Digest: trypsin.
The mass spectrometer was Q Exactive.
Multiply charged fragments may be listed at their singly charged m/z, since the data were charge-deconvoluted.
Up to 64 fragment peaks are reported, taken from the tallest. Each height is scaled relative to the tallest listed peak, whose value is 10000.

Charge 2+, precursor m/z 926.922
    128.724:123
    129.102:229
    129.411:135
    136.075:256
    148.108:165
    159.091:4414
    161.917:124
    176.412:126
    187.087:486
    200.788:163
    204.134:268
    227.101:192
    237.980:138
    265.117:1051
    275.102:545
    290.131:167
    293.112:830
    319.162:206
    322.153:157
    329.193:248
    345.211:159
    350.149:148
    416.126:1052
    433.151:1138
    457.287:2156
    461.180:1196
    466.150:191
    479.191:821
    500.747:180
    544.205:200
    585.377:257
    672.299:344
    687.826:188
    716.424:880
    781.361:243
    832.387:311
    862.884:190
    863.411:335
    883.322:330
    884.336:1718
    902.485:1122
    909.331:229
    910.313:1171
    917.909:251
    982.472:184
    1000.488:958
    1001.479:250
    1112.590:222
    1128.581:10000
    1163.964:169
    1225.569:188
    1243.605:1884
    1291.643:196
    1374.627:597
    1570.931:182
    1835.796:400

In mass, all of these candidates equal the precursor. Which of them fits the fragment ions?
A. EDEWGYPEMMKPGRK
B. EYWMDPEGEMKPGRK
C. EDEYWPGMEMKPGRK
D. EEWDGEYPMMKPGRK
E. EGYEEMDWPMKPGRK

Candidate B. How many b and y ions does each candidate match? 3 for A, 9 for B, 3 for C, 4 for D and 4 for E.

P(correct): 0.99
Fragment matches: 129.102 y(1)-H2O | 136.075 Y immonium | 159.091 W immonium | 227.101 int(PE) | 265.117 a(2) | 275.102 b(2)-H2O | 293.112 b(2) | 322.153 int(YW-CO) | 350.149 int(YW) | 433.151 int(WMD) | 457.287 y(4) | 461.180 b(3)-H2O | 479.191 b(3) | 544.205 int(PEGEM) | 585.377 y(5) | 672.299 int(PEGEMK) | 687.826 y(12)++ | 716.424 y(6) | 902.485 y(8) | 917.909 p-H2O++ | 1128.581 y(10) | 1243.605 y(11)